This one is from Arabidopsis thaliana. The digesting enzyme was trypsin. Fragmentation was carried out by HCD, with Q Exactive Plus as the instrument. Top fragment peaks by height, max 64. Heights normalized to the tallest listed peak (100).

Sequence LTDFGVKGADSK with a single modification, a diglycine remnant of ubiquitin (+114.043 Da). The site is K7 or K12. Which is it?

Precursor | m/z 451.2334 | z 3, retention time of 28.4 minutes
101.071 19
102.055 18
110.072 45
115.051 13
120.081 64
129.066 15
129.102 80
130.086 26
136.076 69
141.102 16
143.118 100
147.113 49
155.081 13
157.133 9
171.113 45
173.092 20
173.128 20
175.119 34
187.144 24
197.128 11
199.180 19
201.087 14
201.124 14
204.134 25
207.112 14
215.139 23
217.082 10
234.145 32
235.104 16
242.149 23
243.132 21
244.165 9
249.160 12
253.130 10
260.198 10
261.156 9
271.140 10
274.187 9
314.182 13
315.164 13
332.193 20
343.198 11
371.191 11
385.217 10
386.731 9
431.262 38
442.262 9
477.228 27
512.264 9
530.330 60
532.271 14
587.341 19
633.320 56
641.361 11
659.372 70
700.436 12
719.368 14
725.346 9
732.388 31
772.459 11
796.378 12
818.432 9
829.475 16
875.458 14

The ion evidence from y1 at 147.113 and y2 at 234.145 matches a modified K7 and not a modification on K12. The modification lies on K7, hence LTDFGVK[GG]GADSK.

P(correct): 99%
Peaks accounted for:
ion	m/z
y1-H2O	129.10
imm. F	120.08
b6	633.32
y1	147.11
y2	234.15
b4	477.23
y1-NH3	130.09
a2	187.14
b2	215.14
b7	875.46
y6	719.37
b2-H2O	197.13
y7	818.43